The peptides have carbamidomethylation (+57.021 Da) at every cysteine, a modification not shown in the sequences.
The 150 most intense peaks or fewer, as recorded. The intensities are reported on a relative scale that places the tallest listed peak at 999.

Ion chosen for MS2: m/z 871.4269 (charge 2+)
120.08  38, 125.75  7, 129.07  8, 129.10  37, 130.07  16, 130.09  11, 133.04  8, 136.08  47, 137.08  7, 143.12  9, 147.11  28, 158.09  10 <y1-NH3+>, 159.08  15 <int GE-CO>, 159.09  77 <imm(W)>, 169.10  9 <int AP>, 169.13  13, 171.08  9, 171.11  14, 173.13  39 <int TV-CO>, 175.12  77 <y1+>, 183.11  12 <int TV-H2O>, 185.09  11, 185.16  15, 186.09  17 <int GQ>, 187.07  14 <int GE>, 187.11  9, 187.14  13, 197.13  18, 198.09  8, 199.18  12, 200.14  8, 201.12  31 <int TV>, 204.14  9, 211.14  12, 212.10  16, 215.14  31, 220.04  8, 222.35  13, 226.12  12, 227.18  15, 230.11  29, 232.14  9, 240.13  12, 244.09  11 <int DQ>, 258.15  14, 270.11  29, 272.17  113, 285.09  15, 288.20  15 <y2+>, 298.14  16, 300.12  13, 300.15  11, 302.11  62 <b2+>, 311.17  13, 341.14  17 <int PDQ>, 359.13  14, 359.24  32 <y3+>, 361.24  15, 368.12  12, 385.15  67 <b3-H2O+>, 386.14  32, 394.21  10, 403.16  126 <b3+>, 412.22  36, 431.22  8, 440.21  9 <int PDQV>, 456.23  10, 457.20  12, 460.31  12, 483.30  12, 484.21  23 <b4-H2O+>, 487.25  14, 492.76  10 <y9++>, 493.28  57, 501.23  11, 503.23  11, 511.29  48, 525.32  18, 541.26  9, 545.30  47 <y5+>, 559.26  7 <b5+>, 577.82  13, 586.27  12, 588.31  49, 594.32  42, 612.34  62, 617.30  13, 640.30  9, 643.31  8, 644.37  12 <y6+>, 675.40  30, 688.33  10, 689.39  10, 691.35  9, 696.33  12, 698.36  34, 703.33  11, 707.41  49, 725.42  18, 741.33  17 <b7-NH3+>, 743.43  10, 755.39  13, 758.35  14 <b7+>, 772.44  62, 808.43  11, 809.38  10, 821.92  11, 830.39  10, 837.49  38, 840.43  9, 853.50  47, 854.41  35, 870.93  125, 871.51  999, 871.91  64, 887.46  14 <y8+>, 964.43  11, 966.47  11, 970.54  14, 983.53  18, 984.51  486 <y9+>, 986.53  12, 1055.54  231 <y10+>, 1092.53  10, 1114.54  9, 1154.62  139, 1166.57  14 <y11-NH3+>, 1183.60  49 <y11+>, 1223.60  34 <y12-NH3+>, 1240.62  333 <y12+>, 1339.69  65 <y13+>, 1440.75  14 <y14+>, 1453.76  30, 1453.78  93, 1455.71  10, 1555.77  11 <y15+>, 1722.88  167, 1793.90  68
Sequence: WDTVGQAPDQVGEALR - confident
Molecular formula: C75H116N22O26; Calculated mass: 1740.8431 Da; Share of listed intensity explained: 37%; Backbone bonds with an ion: 13 of 15; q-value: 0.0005; Protein: G domain-containing protein (SMACR_05289, A0A8S8ZJY5); Protein positions: 91-106; Taxon: Sordaria macrospora; Neutral mass: 1740.839 Da

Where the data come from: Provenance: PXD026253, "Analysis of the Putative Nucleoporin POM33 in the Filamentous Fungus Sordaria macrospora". Derived from Sordaria macrospora. Experimental condition: material: mycelium; medium: biomalt maize medium (BMM), liquid; time: 3 days growth; extract: anti-TagRFP-T pulldown, in-gel tryptic digest. Proteolysis was carried out with trypsin. Instrument | Q Exactive HF. These are deconvoluted peaks, so an ion of higher charge, the precursor included, can appear at its 1+ m/z.